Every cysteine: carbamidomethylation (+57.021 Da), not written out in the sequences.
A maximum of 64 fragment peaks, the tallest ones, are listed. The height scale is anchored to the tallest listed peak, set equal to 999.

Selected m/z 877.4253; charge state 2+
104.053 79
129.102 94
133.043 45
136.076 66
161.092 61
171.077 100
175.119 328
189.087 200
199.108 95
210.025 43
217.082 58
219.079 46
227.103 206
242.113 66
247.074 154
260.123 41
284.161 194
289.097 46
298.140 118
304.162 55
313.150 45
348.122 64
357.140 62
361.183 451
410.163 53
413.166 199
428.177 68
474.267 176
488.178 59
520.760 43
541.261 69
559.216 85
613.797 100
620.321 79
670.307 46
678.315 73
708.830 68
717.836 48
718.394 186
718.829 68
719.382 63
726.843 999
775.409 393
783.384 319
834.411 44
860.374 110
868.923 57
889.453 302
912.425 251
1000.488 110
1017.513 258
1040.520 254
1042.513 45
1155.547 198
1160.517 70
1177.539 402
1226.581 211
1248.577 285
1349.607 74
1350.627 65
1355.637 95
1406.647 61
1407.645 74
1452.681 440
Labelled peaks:
104.05	imm(M)
136.08	imm(Y)
161.09	a2
171.08	b2-H2O
175.12	y1
189.09	b2
199.11	int. PE-CO
227.10	int. PE
284.16	b3-H2O
298.14	int. PEA
413.17	int. PEAD
520.76	y8^2+
541.26	int. PEADK
613.80	y10^2+
620.32	y5
670.31	int. PEADKE
678.32	y11^2+
717.84	y12-H2O^2+
726.84	y12^2+
783.38	y6
912.43	y7
1040.52	y8
1155.55	y9
1226.58	y10
1248.58	b11
1355.64	y11
1452.68	y12
Best hit: STLPEADKEYNSIMR
P(correct): 99%
Formula: C74H120N20O27S | Monoisotopic mass: 1752.8352 Da | Share of listed intensity explained: 55% | Backbone bonds with an ion: 11 of 14 | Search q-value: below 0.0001

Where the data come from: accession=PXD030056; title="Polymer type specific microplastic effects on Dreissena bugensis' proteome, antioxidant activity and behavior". The sample material stems from Dreissena rostriformis bugensis. Sample details: material: digestive gland. The peptides result from digestion with trypsin. These spectra were measured on Q Exactive HF-X.